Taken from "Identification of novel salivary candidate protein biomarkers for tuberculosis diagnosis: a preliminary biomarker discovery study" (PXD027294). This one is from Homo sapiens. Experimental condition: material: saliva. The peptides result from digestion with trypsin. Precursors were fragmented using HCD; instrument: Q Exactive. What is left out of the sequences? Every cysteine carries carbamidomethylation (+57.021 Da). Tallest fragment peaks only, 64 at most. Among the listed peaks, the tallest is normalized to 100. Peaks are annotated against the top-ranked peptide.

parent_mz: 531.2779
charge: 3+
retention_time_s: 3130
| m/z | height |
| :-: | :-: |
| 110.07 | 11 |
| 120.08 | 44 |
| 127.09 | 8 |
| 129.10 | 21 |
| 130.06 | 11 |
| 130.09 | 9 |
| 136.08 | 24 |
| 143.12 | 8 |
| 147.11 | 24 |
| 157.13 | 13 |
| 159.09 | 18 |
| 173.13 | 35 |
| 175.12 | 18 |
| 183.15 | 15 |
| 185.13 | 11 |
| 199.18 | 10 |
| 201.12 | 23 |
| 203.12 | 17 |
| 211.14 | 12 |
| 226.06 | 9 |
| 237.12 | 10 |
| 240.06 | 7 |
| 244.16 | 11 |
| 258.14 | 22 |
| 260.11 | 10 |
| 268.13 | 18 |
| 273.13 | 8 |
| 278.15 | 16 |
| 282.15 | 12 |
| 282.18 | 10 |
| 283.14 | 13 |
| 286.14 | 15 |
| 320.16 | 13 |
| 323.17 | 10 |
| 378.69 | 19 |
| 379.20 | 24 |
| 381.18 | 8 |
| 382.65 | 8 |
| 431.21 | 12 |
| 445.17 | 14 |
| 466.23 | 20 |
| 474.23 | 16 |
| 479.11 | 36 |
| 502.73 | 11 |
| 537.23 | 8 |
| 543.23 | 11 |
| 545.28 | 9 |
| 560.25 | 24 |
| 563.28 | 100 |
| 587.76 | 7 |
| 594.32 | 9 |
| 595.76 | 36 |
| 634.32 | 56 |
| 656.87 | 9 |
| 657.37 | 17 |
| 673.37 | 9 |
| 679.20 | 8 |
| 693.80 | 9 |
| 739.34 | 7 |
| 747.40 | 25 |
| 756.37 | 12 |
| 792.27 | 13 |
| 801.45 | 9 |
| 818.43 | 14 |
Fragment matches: 147.11 [y1]; 278.15 [y2]; 379.20 [y3]; 466.23 [y4]; 563.28 [y5]; 282.15 [y5^2]; 634.32 [y6]; 747.40 [y7]; 818.43 [y8]; 260.11 [b2]; 431.21 [b3]; 560.25 [b4]; 129.10 [y1-H2O]; 130.09 [y1-NH3]; 545.28 [y5-H2O]; 543.23 [b4-NH3]; 756.37 [b6-H2O]; 378.69 [b6-H2O^2]; 268.13 [internal-PST-H2O]; 282.18 [internal-LAP]; 286.14 [internal-PST]
Putative peptide: MQK[+43.0058]EITALAPSTMK
Confidence in the match: fairly confident
Molecular formula: C67H118N18O22S2
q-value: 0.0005
Observed mass: 1590.812 Da